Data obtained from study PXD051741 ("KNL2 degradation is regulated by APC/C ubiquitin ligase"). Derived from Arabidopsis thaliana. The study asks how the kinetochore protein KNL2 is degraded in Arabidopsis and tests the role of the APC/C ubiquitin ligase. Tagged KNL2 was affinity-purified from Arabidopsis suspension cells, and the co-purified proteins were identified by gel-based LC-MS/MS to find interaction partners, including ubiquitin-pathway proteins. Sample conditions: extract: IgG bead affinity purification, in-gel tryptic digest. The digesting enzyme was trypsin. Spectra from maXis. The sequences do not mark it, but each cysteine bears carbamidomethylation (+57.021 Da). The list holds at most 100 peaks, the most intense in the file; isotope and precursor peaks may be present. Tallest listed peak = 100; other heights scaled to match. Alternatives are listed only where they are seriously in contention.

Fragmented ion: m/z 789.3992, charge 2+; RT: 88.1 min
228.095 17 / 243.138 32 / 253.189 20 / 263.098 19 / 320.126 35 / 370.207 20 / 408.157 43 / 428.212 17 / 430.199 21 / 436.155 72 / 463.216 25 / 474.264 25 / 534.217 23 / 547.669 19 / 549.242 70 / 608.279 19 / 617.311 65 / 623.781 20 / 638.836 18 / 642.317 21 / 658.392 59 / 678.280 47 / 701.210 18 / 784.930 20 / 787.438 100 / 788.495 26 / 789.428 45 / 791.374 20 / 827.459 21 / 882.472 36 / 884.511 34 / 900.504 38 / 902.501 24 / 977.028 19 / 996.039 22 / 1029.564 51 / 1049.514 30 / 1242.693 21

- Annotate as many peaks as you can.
  408.157 is a3 | 436.155 is b3 | 474.264 is y4 | 549.242 is b4 | 658.392 is y6 | 678.280 is b5 | 787.438 is y7 | 791.374 is b6 | 900.504 is y8 | 1029.564 is y9

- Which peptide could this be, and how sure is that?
  * [Acetyl]-MDFLELEAIEGLR | high

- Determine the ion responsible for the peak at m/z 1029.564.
  m/z 1029.564 corresponds to y9, i.e. the last 9 residues (ELEAIEGLR), charge 1+.

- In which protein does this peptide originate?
  Protein transport protein SEC23 G (SEC23G, Q84WI4), residues 1 to 13; number of other genes with the same peptide: 4.

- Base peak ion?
  Ion y7 is the peak at m/z 787.438: the last 7 residues (EAIEGLR), charge 1+.